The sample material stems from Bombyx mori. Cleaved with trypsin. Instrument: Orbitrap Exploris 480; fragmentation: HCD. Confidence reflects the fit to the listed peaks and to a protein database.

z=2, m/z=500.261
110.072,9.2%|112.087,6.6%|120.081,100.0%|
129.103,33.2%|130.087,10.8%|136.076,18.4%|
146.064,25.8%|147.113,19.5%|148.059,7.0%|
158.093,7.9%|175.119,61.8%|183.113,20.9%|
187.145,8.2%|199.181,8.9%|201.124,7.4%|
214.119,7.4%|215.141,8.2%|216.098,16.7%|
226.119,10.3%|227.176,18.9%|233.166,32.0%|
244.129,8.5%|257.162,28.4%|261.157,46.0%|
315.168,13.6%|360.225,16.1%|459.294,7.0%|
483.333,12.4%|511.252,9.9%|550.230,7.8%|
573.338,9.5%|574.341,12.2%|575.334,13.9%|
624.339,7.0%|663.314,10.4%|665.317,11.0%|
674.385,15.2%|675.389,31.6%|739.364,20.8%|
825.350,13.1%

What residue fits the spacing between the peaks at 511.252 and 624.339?
A difference of 113.087 is observed; it matches leucine or isoleucine (L/I), residue mass 113.084.

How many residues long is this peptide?
8 residues long.

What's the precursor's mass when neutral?
998.507 Da, which is the difference m/z − 1.00728 multiplied by 2.

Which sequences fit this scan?
FLDLSYNK
Conf.: 0.99

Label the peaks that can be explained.
immonium F = 120.081 | b2 = 261.157 | y1-H2O = 129.103 | a2 = 233.166 | b6 = 739.364 | y1 = 147.113 | immonium Y = 136.076 | y1-NH3 = 130.087 | y4 = 511.252 | y2-NH3 = 244.129 | y5 = 624.339

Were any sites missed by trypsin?
Zero.

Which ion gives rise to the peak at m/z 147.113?
The peak at m/z 147.113 is the ion y1, which here means the last residue (K), charge 1+.

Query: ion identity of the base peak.
The identity of the m/z 120.081 peak is immonium F: the immonium ion of phenylalanine.